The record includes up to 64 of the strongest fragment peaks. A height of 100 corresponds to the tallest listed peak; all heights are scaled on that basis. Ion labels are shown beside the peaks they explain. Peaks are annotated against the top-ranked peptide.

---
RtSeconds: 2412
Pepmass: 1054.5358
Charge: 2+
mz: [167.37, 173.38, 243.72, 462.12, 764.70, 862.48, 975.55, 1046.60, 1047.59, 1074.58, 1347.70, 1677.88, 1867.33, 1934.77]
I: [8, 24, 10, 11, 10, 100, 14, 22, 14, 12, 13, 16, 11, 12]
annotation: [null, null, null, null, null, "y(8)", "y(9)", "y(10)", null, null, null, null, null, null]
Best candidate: TDTGISWDSVALPPGPELPR (0.60)

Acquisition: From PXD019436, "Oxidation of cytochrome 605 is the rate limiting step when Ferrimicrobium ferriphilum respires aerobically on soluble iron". The sample derives from Ferrimicrobium acidiphilum DSM 19497. Recorded for this sample: strain: DSM 19497; material: cells. Protease used: trypsin. The fragmentation method was HCD, and the measurements were made on Orbitrap Fusion.